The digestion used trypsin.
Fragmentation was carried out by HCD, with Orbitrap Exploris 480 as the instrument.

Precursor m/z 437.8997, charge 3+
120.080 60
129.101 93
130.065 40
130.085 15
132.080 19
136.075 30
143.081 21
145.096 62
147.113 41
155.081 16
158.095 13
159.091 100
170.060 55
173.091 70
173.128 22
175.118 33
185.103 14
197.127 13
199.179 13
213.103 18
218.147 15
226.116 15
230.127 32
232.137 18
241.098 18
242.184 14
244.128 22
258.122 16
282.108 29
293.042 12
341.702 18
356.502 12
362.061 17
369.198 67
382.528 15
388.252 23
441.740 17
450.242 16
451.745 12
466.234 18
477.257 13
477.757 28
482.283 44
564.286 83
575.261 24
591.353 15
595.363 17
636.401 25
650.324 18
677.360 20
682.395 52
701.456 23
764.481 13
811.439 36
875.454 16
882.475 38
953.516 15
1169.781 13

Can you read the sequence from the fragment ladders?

The neutral mass calculated from the precursor m/z 437.8997 and charge 3+ is 1310.677 Da.

The y-ion series, read from the C-terminus, with a start of 19.018 (water plus a proton):
y1 175.118: +156.100 = R
y2 232.137: +57.019 = G
y3 369.198: +137.061 = H
y4 482.283: +113.085 = L/I
y5 595.363: +113.080 = L/I
y6 682.395: +87.032 = S
y7 811.439: +129.044 = E
y8 882.475: +71.036 = A
y9 953.516: +71.041 = A
The last y ion falls 358.17 short of MH+, which corresponds to an unresolved gap

Reading, N- to C-terminus: (358.17 Da)AAESLLHGR (unresolved stretches are given as masses). I and L are not distinguished.

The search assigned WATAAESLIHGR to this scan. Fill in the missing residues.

- WAT: calculated 358.164, observed 358.17
Total: 1310.673 Da calculated, 1310.677 Da from the precursor.

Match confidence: 0.99
Matched peaks: {"175.118": "y1", "232.137": "y2", "369.198": "y3", "185.103": "y3 2+", "482.283": "y4", "595.363": "y5", "682.395": "y6", "341.702": "y6 2+", "811.439": "y7", "882.475": "y8", "441.740": "y8 2+", "953.516": "y9", "477.257": "y9 2+", "258.122": "b2", "230.127": "a2", "226.116": "internal-ATA-H2O", "244.128": "internal-ATA", "159.091": "immonium W"}